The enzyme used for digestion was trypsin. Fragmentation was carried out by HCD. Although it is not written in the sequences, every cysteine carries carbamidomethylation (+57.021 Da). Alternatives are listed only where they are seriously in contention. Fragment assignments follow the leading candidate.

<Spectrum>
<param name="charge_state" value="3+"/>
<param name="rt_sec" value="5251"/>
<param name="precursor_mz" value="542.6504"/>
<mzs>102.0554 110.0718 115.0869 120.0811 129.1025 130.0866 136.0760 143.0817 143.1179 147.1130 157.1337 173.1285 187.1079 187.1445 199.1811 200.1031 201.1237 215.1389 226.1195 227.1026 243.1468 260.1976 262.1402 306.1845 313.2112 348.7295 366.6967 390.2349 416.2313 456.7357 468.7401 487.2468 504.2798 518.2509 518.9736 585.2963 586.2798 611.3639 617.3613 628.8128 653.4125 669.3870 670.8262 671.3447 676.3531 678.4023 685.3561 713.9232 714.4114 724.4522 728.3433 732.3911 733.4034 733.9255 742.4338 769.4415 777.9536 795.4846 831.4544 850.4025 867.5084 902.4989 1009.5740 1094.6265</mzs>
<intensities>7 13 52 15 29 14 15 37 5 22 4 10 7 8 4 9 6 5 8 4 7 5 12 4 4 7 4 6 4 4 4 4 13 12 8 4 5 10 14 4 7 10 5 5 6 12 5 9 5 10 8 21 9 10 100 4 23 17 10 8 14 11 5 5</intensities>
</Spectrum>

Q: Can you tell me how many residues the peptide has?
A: It contains 16 residues.

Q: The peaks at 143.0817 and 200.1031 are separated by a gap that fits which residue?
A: The step is 57.0214; glycine (G) has residue mass 57.0215 and matches it.

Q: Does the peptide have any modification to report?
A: No modifications to list.

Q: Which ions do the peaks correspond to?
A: y1 +K = 147.1130, y2 +D = 262.1402, y3 +K = 390.2349, y4 +N = 504.2798, y5 +I = 617.3613, y6 +D = 732.3911, y6++ = 366.6967, y7 +V = 831.4544, y7++ = 416.2313, y8 +A = 902.4989, y12++ = 678.4023, y13++ +A = 713.9232, y14++ +G = 742.4338, y15++ +A = 777.9536, y15+++ = 518.9736, b2 +AA = 143.0817, b3 +G = 200.1031, b7 = 611.3639, b7++ = 306.1845, b8 +I = 724.4522, b9 +A = 795.4846, b11 +VD = 1009.5740, y1-H2O = 129.1025, y1-NH3 = 130.0866, y3-NH3++ = 187.1079, y4-NH3 = 487.2468, y14-NH3++ = 733.9255, y15-NH3++ = 769.4415, a2 = 115.0869, internal NK = 243.1468

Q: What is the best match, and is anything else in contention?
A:
1) AAGAARIIAVDINKDK 0.99